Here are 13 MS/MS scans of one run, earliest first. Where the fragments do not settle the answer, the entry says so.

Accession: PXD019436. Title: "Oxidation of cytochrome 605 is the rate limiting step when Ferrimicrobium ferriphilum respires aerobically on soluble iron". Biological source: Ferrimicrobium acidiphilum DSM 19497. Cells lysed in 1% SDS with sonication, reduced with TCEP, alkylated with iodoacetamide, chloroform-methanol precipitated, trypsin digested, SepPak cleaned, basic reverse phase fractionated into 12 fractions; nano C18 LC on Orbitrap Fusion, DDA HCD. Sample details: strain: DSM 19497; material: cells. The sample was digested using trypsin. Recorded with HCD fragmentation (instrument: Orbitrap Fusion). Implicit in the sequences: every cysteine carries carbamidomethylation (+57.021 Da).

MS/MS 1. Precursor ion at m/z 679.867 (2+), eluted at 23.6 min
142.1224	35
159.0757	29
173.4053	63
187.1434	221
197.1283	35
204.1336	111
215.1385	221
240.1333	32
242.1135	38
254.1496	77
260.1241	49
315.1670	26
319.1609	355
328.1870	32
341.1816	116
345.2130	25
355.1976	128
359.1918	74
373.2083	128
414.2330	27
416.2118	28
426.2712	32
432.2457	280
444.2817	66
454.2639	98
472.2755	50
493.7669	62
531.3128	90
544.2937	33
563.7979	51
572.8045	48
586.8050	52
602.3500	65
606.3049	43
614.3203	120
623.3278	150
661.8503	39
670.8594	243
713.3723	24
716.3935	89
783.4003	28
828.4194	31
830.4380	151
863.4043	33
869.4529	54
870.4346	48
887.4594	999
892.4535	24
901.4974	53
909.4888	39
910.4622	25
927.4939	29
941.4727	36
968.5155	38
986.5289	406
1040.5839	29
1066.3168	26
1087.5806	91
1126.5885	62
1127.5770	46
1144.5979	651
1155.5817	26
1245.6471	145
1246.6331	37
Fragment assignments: no ion series assigned
Best candidate: no confident match

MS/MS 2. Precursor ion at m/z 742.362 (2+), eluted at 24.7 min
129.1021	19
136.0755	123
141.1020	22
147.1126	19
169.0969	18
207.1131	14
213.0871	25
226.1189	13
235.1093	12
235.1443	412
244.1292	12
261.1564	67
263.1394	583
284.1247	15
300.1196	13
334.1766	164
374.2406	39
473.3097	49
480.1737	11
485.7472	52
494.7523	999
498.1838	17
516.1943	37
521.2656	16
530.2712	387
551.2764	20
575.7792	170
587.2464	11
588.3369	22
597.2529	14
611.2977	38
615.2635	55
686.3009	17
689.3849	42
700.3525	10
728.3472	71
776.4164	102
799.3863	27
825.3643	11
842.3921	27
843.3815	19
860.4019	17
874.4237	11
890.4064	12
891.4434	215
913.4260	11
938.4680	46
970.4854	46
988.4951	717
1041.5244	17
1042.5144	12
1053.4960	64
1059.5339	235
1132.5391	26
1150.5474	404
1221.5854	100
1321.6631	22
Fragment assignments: no ion series assigned
Best candidate: unknown

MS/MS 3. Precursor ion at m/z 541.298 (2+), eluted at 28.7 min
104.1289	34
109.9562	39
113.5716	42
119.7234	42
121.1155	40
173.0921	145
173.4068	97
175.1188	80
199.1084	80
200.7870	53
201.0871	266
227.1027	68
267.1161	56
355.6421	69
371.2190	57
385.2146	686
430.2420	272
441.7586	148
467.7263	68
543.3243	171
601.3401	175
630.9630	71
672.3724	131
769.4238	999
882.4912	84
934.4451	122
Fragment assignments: no ion series assigned
Best candidate: none found

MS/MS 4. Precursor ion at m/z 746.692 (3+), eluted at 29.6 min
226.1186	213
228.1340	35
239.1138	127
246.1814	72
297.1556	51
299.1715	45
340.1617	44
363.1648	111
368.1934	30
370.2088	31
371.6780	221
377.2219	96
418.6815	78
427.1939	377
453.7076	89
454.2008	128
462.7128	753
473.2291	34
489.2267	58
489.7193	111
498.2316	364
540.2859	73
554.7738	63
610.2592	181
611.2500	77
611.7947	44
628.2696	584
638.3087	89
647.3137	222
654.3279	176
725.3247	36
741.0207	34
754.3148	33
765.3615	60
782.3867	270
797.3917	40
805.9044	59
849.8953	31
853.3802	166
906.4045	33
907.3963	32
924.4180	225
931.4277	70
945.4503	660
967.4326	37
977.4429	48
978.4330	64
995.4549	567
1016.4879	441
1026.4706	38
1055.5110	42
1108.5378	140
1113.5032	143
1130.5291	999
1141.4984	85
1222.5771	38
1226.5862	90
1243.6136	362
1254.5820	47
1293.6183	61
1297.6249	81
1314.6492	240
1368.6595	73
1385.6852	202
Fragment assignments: no ion series assigned
Best candidate: no peptide assigned

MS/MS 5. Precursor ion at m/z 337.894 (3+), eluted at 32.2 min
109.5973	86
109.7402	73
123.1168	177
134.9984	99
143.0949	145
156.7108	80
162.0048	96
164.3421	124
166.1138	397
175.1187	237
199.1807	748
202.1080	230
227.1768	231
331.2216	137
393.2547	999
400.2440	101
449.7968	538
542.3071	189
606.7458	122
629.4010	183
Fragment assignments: no ion series assigned
Best candidate: unassigned

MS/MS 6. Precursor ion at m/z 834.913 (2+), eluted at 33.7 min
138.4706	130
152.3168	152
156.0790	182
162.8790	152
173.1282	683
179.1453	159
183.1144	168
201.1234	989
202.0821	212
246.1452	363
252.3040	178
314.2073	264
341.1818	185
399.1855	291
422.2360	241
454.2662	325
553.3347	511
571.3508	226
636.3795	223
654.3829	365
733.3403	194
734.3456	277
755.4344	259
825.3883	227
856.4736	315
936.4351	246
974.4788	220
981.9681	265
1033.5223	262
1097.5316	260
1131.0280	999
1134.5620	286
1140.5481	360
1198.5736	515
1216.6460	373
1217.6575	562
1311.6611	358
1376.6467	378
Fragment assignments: no ion series assigned
Best candidate: unassigned

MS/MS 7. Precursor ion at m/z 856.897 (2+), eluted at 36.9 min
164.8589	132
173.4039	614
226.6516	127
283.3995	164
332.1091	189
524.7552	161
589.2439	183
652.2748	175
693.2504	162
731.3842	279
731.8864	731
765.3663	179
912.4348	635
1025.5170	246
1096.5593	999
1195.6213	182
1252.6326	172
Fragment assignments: no ion series assigned
Best candidate: no reliable match

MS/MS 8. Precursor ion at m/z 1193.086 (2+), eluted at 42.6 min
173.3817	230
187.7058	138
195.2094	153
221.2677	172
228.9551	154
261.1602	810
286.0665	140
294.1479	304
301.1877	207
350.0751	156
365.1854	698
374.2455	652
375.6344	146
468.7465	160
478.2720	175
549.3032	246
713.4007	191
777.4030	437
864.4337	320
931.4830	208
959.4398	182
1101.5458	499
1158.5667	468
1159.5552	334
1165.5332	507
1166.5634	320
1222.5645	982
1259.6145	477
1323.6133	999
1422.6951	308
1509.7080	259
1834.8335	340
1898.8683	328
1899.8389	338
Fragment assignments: no ion series assigned
Best candidate: no peptide assigned

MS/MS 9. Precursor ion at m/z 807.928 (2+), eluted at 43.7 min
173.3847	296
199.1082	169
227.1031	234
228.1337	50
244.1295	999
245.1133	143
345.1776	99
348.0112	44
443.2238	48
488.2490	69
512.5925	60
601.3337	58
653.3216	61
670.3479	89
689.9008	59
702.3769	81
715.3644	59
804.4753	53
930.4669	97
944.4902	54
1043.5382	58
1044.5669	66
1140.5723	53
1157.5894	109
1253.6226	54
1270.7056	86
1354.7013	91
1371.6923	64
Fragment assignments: no ion series assigned
Best candidate: unknown

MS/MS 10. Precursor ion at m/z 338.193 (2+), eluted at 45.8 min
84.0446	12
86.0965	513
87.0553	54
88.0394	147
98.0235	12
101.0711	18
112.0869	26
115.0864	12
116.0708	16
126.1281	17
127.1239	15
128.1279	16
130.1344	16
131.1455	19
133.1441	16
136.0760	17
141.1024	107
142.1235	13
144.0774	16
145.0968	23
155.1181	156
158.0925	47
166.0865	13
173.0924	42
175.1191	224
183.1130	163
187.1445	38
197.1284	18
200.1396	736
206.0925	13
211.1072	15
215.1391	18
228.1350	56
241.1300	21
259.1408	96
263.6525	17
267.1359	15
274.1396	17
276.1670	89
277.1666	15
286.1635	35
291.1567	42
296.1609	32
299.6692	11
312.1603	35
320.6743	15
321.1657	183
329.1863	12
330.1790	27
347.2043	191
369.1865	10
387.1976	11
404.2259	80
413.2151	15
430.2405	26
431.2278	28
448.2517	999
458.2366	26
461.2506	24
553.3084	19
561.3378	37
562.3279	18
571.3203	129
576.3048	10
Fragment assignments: no ion series assigned
Best candidate: no reliable match

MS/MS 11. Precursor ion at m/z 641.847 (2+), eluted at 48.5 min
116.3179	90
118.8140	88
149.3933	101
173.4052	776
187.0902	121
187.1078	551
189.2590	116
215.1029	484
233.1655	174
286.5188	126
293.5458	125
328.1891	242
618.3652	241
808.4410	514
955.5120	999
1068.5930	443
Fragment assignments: no ion series assigned
Best candidate: not identified

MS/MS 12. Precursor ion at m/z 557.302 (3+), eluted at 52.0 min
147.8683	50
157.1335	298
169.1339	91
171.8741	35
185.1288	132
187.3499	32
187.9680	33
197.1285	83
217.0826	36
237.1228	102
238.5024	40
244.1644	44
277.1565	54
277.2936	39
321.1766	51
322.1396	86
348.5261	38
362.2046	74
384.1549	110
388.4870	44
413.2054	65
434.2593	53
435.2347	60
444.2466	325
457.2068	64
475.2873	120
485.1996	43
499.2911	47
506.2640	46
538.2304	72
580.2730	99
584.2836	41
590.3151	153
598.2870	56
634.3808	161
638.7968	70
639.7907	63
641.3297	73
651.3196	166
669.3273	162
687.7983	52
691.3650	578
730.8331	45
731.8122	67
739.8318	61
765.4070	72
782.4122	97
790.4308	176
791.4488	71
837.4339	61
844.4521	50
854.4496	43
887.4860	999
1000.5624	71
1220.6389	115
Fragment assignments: no ion series assigned
Best candidate: unassigned

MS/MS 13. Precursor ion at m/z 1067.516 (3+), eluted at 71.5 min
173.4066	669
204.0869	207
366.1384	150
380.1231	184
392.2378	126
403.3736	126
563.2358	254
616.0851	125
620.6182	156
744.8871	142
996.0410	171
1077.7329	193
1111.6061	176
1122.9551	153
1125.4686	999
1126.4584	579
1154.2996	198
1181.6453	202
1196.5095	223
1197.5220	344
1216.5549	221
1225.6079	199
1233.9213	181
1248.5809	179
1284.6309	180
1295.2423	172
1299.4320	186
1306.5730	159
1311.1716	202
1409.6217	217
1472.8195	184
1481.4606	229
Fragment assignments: no ion series assigned
Best candidate: no peptide assigned